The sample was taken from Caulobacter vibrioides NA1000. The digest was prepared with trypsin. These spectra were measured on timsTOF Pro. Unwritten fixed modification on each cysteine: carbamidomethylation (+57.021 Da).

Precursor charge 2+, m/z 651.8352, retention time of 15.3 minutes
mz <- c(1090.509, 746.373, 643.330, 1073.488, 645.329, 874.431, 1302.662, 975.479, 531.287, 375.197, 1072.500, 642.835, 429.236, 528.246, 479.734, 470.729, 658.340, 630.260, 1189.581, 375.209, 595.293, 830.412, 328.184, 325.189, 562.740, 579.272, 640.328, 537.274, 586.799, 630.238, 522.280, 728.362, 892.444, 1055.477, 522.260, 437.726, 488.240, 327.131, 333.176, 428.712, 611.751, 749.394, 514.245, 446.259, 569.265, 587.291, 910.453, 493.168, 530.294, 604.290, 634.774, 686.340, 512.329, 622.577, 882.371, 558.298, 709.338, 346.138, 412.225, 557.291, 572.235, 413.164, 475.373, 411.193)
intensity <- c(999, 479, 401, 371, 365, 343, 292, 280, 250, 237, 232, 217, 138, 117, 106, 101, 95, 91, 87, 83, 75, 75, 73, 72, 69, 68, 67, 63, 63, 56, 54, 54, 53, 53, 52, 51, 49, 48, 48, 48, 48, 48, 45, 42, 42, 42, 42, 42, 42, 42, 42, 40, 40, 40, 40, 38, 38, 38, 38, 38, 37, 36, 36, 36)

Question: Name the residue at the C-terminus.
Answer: Arginine, written R.

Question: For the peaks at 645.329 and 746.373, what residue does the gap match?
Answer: Gap 101.044: threonine (T), residue mass 101.048.

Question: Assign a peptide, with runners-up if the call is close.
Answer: IVDTQTNGVAER
Confidence: 0.99

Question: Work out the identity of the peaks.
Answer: 375.197: y3, 531.287: y5, 645.329: y6, 746.373: y7, 874.431: y8, 437.726: y8++, 975.479: y9, 488.240: y9++, 1090.509: y10, 1189.581: y11, 595.293: y11++, 328.184: b3, 429.236: b4, 557.291: b5, 658.340: b6, 728.362: y7-H2O, 428.712: y8-H2O++, 479.734: y9-NH3++, 1072.500: y10-H2O, 1073.488: y10-NH3, 640.328: b6-H2O, 910.453: b9-H2O, 642.835: precursor-H2O++, 643.330: precursor-NH3++, 1302.662: precursor

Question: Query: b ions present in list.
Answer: b3, b4, b5 and b6.

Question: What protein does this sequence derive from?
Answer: Arylamine N-acetyltransferase (CCNA_01634, A0A0H3C732), residues 159 to 170.